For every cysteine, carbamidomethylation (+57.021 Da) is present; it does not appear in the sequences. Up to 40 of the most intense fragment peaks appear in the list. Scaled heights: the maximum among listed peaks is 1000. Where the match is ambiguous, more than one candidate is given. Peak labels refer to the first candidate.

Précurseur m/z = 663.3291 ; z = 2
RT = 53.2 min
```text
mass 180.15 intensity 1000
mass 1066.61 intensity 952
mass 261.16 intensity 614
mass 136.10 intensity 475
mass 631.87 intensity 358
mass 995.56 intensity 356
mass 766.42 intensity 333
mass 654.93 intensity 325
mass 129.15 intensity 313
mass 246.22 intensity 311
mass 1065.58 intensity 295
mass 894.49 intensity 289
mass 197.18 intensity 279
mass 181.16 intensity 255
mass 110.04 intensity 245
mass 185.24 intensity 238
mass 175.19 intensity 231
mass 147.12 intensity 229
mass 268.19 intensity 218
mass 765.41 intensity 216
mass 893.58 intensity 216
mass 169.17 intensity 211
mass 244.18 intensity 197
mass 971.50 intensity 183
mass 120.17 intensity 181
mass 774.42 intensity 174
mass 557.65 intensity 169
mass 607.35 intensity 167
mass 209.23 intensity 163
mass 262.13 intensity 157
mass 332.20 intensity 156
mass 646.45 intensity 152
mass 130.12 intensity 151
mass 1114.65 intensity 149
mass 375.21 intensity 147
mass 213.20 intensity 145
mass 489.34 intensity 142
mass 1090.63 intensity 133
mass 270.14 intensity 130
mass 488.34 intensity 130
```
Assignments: y1 +R 175.19; y2 +A 246.22; y3 +E 375.21; y4 +L 488.34; y6 +SW[Trp->Kynurenin] 765.41; y7 +Q 893.58; y9 +AT 1065.58; b2 +LM[Oxidation] 261.16; b3 +A 332.20; b2-NH3 244.18
Peptide: LM[Oxidation]ATQSW[Trp->Kynurenin]LEAR
Assignment confidence: 85%
Modified residues: oxidation on M2 and oxidation to kynurenine on W7 | Monoisotopic mass: 1324.6445 Da | Mass error: -0.7 ppm | Bonds covered: 8 of 10 | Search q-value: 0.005 | Neutral mass: 1324.644 Da | Residues whose order the peaks leave open: L1-M2, S6-W7

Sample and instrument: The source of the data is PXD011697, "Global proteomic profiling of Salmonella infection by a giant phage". Recorded for this sample: organism: Salmonella enterica serovar Typhimurium; material: cells; medium: M9CA medium with glucose. enzyme=trypsin. Instrument | Orbitrap Fusion Lumos. Fragment m/z values are accurate only to about 0.5.